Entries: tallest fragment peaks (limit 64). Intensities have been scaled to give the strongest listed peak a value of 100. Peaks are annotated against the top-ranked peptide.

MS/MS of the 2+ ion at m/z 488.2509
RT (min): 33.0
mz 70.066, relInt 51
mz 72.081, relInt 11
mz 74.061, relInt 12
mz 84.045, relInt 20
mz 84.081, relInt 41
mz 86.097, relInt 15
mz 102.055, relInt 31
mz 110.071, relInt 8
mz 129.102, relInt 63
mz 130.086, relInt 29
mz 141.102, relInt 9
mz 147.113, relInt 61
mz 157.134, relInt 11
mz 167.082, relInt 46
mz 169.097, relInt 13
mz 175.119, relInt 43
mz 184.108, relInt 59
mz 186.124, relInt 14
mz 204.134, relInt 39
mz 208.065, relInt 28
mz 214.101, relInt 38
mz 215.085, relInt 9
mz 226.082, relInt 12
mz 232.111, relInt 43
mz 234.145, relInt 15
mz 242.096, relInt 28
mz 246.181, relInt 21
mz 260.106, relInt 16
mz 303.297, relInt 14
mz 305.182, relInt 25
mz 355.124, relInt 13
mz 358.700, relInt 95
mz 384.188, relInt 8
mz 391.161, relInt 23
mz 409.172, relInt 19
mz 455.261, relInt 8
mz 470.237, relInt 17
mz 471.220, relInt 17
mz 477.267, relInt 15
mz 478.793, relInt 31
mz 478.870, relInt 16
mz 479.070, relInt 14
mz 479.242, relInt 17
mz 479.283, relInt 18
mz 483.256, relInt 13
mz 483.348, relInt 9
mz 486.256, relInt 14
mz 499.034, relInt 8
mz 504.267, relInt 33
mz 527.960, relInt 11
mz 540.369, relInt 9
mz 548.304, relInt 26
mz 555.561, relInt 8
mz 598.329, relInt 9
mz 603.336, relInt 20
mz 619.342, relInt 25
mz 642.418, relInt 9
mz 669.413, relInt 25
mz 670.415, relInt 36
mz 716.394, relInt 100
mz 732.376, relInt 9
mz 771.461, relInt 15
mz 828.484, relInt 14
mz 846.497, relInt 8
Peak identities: 147.113 y1 +K; 234.145 y2 +S; 477.267 y5 +SGV; 548.304 y6 +A; 619.342 y7 +A; 716.394 y8 +P; 358.700 y8²⁺; 260.106 b2 +QM; 129.102 y1-H2O; 130.086 y1-NH3; 242.096 b2-H2O; 232.111 a2; 479.242 p-H2O²⁺; 384.188 PAASG internal; 483.256 PAASGV internal; 70.066 imm. P; 72.081 imm. V; 84.045 imm. Q-NH3; 84.081 imm. K-NH3
Potential peptides:
#1 QMPAASGVSK	0.99
Precursor error: +1.8 ppm
Explained intensity: 44%
Bond coverage: 6 of 9
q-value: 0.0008

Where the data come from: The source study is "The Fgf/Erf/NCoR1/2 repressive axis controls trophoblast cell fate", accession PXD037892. The sample originates from Mus musculus. Sample conditions: strain: TSGFP trophoblast stem cell line; material: trophoblast stem cells; genotype: Tbl1x-3xFlag overexpression; treatment: PD0325901; dose: 3 µM; extract: anti-FLAG co-immunoprecipitation of nuclear extract, on-bead digest; method: Q Exactive HF. Digestion: trypsin. Method used for fragmentation: HCD.